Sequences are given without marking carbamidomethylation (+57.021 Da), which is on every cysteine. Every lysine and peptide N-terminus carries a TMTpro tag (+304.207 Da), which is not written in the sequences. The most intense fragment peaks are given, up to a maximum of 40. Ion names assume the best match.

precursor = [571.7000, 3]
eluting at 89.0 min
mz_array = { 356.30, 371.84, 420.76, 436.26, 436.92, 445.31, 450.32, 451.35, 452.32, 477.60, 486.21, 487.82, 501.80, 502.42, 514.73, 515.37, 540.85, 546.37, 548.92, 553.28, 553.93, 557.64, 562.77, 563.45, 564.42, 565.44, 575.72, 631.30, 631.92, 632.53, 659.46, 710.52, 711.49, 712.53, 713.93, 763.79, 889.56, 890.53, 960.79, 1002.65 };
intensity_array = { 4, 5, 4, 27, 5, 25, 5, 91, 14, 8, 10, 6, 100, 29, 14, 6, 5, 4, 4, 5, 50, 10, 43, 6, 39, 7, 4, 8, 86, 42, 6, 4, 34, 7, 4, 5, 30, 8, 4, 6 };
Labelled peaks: y1 +K = 451.35, y2 +I = 564.42, y3 +F = 711.49, y3++ = 356.30, b4 = 659.46, b6 +TE = 889.56, b6++ = 445.31, b7 +I = 1002.65, b7++ = 501.80, b9++ +FI = 631.92, b5-H2O++ = 371.84, b6-H2O++ = 436.26, y1 13C = 452.32, y2 13C = 565.44, y3 13C = 712.53, b6 13C = 890.53
Sequences that fit:
1. ALGITEIFIK (99%)
Formula: C69[13C]14H139N13[15N]4O20
Monoisotopic mass: 1712.0733 Da
Intensity explained: 63%
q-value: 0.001
Protein match: Neuroserpin (SERPINI1, Q99574)
Neutral mass: 1712.078 Da

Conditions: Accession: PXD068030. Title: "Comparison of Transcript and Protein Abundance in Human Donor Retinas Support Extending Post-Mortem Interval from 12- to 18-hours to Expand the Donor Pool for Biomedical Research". The biological source of the sample is Homo sapiens. Sample details: material: retina (macular punch inferior to fovea); mixed in multiplex: post-mortem interval 12 h and 18 h, 7 donors; fraction: high pH fraction 34% acetonitrile. Protein cleavage by trypsin. Acquired on Orbitrap Eclipse with CID. Fragment masses are of low resolution, good to about 0.5 m/z.